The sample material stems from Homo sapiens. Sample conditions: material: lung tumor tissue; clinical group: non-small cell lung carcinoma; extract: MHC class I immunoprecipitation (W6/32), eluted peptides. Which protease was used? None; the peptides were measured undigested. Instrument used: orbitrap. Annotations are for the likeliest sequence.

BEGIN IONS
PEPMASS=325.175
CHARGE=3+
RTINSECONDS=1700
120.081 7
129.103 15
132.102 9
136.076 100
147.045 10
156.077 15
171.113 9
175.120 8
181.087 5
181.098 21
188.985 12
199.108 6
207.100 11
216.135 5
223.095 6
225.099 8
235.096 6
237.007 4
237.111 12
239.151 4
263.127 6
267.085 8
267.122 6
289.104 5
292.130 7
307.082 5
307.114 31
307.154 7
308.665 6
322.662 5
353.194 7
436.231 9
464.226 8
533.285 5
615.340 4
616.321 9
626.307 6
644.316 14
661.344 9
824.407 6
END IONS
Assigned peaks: 132.102 -> y1; 292.130 -> b2; 644.316 -> b5; 322.662 -> b5++; 626.307 -> b5-H2O; 824.407 -> b7-H2O; 616.321 -> a5; 353.194 -> KSH internal; 136.076 -> Imm-Y
Likeliest peptide: YQKSHPTI (0.90)
Formula: C44H68N12O13; Theoretical neutral mass: 972.5029 Da; Cleavages seen: 3 of 7; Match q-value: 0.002; Precursor neutral mass: 972.503 Da; Residues whose order the peaks leave open: Y1-Q2, K3-H5, P6-T7